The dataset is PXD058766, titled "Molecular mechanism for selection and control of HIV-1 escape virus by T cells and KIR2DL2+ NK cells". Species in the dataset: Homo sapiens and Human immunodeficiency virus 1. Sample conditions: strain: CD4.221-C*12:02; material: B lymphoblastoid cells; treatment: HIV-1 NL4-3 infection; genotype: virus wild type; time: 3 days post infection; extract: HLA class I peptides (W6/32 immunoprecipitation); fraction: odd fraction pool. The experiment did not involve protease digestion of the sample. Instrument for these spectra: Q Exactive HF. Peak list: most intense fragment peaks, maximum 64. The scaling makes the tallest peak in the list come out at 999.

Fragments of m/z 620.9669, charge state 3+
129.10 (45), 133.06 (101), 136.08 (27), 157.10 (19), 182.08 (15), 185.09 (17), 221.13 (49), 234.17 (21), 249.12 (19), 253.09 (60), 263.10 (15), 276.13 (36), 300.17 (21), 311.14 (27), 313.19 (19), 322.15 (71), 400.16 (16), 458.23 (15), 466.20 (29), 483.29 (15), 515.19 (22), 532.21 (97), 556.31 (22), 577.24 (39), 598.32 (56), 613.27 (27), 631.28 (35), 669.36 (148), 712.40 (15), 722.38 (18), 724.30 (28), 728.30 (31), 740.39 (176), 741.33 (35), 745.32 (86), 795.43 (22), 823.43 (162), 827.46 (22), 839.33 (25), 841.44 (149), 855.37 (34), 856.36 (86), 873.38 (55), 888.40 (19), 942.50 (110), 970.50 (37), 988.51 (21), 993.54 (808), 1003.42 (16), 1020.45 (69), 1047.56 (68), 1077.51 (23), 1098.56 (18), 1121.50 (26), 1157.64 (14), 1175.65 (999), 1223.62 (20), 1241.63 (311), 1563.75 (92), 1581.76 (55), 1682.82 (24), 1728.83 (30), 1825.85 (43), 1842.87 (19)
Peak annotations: 133.06 y1 +N | 532.21 y4 +HDF | 631.28 y5 +V | 745.32 y6 +N | 873.38 y7 +Q | 1020.45 y8 +F | 1121.50 y9 +T | 185.09 b2 +SP | 313.19 b3 +K | 157.10 b3++ | 483.29 b5 +GL | 598.32 b6 +D | 669.36 b7 +A | 740.39 b8 +A | 841.44 b9 +T | 988.51 b10 +F | 1581.76 b15 | 1728.83 b16 +F | 263.10 y2-NH3 | 515.19 y4-NH3 | 613.27 y5-H2O | 728.30 y6-NH3 | 855.37 y7-H2O | 856.36 y7-NH3 | 1003.42 y8-NH3 | 722.38 b8-H2O | 823.43 b9-H2O | 970.50 b10-H2O | 1098.56 b11-H2O | 1563.75 b15-H2O | 712.40 a8 | 400.16 int HDF | 466.20 int NVHD
Possible peptides:
1) SPKGLDAATFQNVHDFN | 99%
Molecular formula: C82H121N23O27
Monoisotopic mass: 1859.8802 Da
Intensity explained: 37%
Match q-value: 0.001
Source protein: Centrosome and spindle pole-associated protein 1 (CSPP1, Q1MSJ5)
Taxon: Homo sapiens
Measured neutral mass: 1859.879 Da
Order not shown by the fragments: S1-P2, G4-L5, H14-D15